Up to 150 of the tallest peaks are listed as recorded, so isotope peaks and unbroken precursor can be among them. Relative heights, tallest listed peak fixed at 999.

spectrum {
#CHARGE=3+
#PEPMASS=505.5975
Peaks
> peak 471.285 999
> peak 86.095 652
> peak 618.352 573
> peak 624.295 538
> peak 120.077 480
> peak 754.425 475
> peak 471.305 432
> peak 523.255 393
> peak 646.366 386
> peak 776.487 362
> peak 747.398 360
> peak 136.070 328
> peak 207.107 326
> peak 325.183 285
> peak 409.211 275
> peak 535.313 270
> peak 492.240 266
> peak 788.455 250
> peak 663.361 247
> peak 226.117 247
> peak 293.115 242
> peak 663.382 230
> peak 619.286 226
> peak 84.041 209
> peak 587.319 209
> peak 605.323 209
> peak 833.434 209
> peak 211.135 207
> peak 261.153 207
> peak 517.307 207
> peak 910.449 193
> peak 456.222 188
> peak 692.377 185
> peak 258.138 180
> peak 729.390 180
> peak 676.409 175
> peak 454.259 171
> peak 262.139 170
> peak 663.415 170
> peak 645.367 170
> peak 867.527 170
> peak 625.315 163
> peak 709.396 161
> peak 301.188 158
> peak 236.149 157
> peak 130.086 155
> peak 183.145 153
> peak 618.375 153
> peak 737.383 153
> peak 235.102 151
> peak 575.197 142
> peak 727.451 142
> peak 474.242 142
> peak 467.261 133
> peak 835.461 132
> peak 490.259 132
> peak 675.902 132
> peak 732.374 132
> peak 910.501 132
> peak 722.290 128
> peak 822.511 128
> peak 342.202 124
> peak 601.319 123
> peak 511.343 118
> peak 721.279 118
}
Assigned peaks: {"261.153": "y2 +NK", "471.285": "y4 +PL", "236.149": "y4^2+", "618.352": "y5 +F", "747.398": "y6 +E", "910.449": "y7 +Y", "235.102": "b2 +SF", "492.240": "b5 +LSG", "605.323": "b6 +L", "130.086": "y1-NH3", "454.259": "y4-NH3", "601.319": "y5-NH3", "729.390": "y6-H2O", "587.319": "b6-H2O", "207.107": "a2", "325.183": "int(PLN)", "86.095": "Imm-L/I", "120.077": "Imm-F"}
Likeliest peptide: SFLSGLYEFPLNK, near certain, 99%
Molecular formula: C73H107N15O20
Theoretical neutral mass: 1513.7817 Da
Error: -7.3 ppm
Backbone bonds with an ion: 7 of 12
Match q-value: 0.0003
Source protein: tRNA (adenine(58)-N(1))-methyltransferase non-catalytic subunit TRM6 (TRMT6, Q9UJA5)
Organism: Homo sapiens
Precursor neutral mass: 1513.771 Da

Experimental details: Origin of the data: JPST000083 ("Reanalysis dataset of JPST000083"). The sample was obtained from Homo sapiens. Proteins were digested with trypsin. Acquisition instrument: TripleTOF 5600.